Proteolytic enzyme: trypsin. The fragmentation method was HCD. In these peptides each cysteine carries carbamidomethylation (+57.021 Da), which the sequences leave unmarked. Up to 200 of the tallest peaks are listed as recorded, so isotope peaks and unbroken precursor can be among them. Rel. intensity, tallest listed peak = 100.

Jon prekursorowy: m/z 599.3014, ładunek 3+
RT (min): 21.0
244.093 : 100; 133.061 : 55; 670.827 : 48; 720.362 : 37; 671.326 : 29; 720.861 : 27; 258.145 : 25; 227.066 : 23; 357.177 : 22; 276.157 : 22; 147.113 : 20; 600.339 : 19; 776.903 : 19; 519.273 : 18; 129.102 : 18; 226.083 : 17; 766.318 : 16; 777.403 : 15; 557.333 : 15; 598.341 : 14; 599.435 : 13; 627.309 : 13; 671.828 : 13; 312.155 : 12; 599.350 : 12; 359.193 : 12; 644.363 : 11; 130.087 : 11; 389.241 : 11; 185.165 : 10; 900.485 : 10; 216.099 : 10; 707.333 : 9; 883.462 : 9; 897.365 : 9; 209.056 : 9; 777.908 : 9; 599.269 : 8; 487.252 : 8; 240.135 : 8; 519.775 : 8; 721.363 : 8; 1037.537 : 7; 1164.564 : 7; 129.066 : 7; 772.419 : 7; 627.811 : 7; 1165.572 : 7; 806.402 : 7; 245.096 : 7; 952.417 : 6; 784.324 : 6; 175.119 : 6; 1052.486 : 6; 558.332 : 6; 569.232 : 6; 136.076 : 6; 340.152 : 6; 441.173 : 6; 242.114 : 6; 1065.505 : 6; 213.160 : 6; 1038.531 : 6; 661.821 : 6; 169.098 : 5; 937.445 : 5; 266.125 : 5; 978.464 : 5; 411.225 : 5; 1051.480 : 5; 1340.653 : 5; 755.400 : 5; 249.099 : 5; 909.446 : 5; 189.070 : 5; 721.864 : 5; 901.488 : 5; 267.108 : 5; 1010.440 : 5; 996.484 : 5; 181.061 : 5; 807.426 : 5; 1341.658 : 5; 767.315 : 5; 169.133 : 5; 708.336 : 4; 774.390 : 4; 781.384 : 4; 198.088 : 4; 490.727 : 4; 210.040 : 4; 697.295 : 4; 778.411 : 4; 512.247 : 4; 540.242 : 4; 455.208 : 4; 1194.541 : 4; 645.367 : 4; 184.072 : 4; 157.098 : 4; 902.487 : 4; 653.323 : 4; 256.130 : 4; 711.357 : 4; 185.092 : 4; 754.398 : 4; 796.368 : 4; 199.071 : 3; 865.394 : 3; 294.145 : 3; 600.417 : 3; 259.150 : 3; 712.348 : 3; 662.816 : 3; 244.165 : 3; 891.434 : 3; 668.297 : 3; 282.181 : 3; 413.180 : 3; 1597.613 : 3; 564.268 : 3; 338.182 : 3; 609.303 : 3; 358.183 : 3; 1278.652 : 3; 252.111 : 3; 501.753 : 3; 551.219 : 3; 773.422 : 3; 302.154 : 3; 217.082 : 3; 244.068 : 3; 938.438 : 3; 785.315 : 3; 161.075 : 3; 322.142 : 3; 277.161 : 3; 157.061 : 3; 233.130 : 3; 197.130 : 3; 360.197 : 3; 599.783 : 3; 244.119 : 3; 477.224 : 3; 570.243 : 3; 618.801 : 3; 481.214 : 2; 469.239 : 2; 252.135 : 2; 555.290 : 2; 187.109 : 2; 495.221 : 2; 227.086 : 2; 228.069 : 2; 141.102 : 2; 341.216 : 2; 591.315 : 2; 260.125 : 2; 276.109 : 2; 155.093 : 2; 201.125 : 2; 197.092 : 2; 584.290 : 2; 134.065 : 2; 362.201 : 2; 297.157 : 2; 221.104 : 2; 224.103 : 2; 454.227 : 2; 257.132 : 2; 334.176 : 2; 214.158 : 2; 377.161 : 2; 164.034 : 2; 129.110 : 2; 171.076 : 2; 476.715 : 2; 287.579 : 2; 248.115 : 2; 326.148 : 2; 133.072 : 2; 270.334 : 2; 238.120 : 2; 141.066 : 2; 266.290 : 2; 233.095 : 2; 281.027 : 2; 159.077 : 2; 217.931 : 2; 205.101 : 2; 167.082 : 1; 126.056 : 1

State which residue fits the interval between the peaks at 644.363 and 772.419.
The residue mass of glutamine (Q) is 128.059, which matches the gap of 128.056.

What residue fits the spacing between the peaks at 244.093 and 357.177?
Measured gap 113.084 versus residue mass 113.084: a match to leucine or isoleucine (L/I).

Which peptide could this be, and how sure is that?
DQLVSSEHQQSPAIEK
ID confidence: near certain, 99%

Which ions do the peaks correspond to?
129.102 y1-H2O
130.087 y1-NH3
141.102 int. PA-CO
147.113 y1
157.098 int. SP-CO
167.082 int. SP-H2O
169.098 int. PA
185.092 int. SP
185.165 int. LV-CO
187.109 int. VS
199.071 int. SE-H2O
213.160 int. LV
216.099 a2
217.082 int. SE
226.083 b2-H2O
227.066 b2-NH3
227.086 b2-H2O iso1
228.069 b2-NH3 iso1
238.120 int. SPA-H2O
244.093 b2
245.096 b2 iso1
249.099 int. EH-H2O
256.130 int. SPA
258.145 y2-H2O
259.150 y2-H2O iso1
266.125 int. HQ
267.108 int. EH
276.157 y2
277.161 y2 iso1
282.181 int. PAI
340.152 b3-NH3
341.216 int. QLV
357.177 b3
358.183 b3 iso1
389.241 y3
411.225 int. PAIE
441.173 int. SSEH
481.214 int. HQQS
519.273 y9 2+
519.775 y9 2+ iso1
557.333 y5
558.332 y5 iso1
618.801 y11-NH3 2+
627.309 y11 2+
627.811 y11 2+ iso1
644.363 y6
645.367 y6 iso1
661.821 y12-H2O 2+
670.827 y12 2+
671.326 y12 2+ iso1
671.828 y12 2+ iso2
711.357 y13-H2O 2+
720.362 y13 2+
720.861 y13 2+ iso1
721.363 y13 2+ iso2
721.864 y13 2+ iso3
755.400 y7-NH3
772.419 y7
773.422 y7 iso1
776.903 y14 2+
777.403 y14 2+ iso1
777.908 y14 2+ iso2
778.411 y14 2+ iso3
883.462 y8-NH3
900.485 y8
901.488 y8 iso1
902.487 y8 iso2
1037.537 y9
1038.531 y9 iso1
1340.653 y12
1341.658 y12 iso1

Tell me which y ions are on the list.
y1, y2, y3, y5, y6, y7, y8, y9, y11, y12, y13 and y14.

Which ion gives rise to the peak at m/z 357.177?
For m/z 357.177, the assignment is b3: the first 3 residues (DQL), charge 1+.

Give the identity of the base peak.
The ion observed at m/z 244.093 is b2. It represents the first 2 residues (DQ), charge 1+.

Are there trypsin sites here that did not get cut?
No.